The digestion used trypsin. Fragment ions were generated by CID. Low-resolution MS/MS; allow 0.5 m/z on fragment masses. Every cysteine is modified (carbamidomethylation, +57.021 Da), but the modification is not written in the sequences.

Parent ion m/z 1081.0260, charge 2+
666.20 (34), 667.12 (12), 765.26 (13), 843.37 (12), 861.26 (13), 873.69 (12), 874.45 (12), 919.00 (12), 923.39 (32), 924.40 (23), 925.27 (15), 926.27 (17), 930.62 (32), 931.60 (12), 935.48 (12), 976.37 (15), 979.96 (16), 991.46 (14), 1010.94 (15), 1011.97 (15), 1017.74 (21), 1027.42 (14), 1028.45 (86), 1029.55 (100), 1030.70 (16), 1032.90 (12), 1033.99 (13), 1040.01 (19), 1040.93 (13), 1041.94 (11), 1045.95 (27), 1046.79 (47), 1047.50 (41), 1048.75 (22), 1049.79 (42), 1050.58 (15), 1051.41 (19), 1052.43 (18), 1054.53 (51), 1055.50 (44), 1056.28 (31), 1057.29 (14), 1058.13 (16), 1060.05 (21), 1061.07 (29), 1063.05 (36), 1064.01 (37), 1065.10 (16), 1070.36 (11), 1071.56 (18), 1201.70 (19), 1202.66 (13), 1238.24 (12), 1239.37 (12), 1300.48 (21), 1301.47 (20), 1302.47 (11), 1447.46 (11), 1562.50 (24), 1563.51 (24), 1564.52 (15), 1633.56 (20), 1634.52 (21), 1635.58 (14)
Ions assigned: 666.20 y5; 923.39 y8; 930.62 y16++; 1563.51 y13 isotope; 1562.50 y13; 924.40 y8 isotope; 1634.52 y14 isotope; 1300.48 y11; 1301.47 y11 isotope; 1633.56 y14; 979.96 y17++; 976.37 b9; 861.26 b8; 765.26 y6; 843.37 b8-H2O; 667.12 y5 isotope; 1447.46 y12; 1070.36 y9
Suggested sequence: TTVLLADM(+15.99)N(+0.98)DFGTVNEIYK - 90%
Molecular formula: C95H149N21O34S
Error: +3.6 ppm
Share of listed intensity explained: 25%
Cleavages seen: 11 of 18